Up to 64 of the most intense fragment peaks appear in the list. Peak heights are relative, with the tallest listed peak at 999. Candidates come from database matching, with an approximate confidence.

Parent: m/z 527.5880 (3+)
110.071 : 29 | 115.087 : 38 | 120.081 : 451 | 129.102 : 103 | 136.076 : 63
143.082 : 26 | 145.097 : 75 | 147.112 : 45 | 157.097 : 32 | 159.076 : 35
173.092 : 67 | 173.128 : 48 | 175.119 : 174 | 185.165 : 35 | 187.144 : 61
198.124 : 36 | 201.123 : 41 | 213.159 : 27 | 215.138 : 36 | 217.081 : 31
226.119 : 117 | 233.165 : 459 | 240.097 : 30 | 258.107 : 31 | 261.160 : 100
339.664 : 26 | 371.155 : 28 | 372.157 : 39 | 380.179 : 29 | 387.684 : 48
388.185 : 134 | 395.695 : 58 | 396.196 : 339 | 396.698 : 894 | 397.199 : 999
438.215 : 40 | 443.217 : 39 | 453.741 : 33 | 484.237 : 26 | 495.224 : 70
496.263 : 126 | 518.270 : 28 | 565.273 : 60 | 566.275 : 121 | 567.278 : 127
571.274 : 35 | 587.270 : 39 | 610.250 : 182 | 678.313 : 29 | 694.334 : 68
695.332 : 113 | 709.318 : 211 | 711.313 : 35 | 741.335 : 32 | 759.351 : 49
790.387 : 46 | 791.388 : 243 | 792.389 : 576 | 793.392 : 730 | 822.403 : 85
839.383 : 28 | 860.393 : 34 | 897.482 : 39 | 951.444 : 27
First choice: TALSEQELVDC[+57.0215]STK
Conf.: 90%
Modified residues: carbamidomethylation on C11; Calculated mass: 1579.7400 Da; Precursor mass error: +1.4 ppm; Matched intensity: 12%; Backbone bonds with an ion: 7 of 13; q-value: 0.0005; Measured neutral mass: 1579.742 Da; Stretches of unproven order: T1-A2, L3-Q6, C11-T13
Peak labels:
147.11: y1
495.22: y4
610.25: y5
709.32: y6
822.40: y7
951.44: y8
173.09: b2
759.35: b7
129.10: y1-H2O
484.24: b5-H2O
741.34: b7-H2O
145.10: a2

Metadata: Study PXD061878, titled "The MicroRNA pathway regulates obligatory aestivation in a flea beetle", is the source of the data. Organism: Psylliodes chrysocephalus. Sample conditions: material: whole body, adult females (pool of 4). Cleaved with trypsin. Instrument and fragmentation method: Q Exactive, HCD.